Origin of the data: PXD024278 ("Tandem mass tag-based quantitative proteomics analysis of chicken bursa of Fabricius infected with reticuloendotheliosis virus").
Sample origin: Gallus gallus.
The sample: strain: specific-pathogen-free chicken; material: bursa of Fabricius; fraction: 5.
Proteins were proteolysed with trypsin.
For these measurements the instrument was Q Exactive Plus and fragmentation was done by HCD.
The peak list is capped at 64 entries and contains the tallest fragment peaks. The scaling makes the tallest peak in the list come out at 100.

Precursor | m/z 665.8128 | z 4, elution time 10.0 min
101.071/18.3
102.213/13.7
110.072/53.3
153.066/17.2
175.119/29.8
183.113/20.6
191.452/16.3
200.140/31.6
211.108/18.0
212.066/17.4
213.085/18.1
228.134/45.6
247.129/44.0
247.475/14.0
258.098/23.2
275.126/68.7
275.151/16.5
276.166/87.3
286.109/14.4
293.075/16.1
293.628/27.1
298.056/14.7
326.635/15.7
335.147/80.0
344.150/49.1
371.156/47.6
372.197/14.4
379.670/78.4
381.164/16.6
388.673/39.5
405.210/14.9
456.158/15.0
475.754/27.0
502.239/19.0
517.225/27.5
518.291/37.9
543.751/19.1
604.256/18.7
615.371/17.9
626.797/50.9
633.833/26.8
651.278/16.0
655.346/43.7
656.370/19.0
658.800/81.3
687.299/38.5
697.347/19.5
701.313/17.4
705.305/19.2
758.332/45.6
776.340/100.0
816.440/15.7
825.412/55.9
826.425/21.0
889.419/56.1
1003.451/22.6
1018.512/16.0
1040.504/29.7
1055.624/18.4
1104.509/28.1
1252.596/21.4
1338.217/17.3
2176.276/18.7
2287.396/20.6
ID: HHNQSTAINLNNPDSQSM(+15.99)HLETR
Posterior probability: 99%
Observed mass: 2659.222 Da
Peak assignments:
- y1, 175.119
- y2, 276.166
- y3, 405.210
- y4, 518.291
- y5, 655.346
- y9, 1104.509
- y11^2, 658.800
- b2, 275.126
- b4, 517.225
- b5, 604.256
- b6, 705.305
- b7, 776.340
- b7^2, 388.673
- b8, 889.419
- b9^2, 502.239
- y9-64, 1040.504
- y9-18^2, 543.751
- y11-64, 1252.596
- y11-64^2, 626.797
- b3-18, 371.156
- b5-18^2, 293.628
- b6-18, 687.299
- b6-18^2, 344.150
- b7-18, 758.332
- b7-18^2, 379.670
- a2, 247.129
- internal IN-28, 200.140
- internal PD, 213.085
- internal IN, 228.134
- Q immonium, 101.071
- H immonium, 110.072